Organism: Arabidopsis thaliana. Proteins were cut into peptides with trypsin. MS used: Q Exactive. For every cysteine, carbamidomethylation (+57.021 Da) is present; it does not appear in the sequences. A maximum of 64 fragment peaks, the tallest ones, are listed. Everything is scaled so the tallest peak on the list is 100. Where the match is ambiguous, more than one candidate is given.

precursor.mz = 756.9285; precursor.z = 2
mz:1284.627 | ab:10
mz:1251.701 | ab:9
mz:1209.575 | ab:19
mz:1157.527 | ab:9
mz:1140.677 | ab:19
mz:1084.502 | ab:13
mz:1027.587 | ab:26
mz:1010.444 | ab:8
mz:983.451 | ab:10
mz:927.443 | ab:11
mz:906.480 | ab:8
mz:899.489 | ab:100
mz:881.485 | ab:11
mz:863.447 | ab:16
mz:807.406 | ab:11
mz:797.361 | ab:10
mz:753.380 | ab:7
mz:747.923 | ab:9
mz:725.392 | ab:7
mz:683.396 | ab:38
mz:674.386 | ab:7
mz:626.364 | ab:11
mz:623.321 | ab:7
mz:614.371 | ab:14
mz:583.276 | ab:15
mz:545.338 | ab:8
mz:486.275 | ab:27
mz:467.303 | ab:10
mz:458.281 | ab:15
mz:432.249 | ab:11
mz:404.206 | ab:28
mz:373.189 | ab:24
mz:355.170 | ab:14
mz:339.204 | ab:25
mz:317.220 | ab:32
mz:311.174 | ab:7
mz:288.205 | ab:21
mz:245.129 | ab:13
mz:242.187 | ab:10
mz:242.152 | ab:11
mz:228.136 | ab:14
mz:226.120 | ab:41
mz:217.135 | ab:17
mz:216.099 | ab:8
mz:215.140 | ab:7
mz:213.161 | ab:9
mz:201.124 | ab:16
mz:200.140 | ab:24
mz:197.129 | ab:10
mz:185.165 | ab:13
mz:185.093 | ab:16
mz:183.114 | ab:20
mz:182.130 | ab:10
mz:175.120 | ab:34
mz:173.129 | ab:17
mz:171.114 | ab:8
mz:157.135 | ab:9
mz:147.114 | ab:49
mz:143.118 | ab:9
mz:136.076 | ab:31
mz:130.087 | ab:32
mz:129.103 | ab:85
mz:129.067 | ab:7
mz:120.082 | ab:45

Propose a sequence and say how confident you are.
FPQLKPQEIDGIK [99%]

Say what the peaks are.
120.082 F immonium, 129.103 y1-H2O, 130.087 y1-NH3, 143.118 int. GI-CO, 147.114 y1, 171.114 int. GI, 217.135 a2, 226.120 int. PQ, 242.152 int. QL, 242.187 y2-H2O, 245.129 b2, 317.220 y3, 339.204 int. PQL, 373.189 b3, 432.249 y4, 458.281 a4, 467.303 int. PQLK, 486.275 b4, 545.338 y5, 583.276 int. PQEID, 614.371 b5, 674.386 y12-H2O++, 683.396 y12++, 747.923 precursor-H2O++, 881.485 y8-H2O, 899.489 y8, 1027.587 y9, 1140.677 y10, 1251.701 y11-NH3

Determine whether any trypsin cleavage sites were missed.
Zero missed sites.

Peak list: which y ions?
y1, y3, y4, y5, y8, y9, y10 and y12.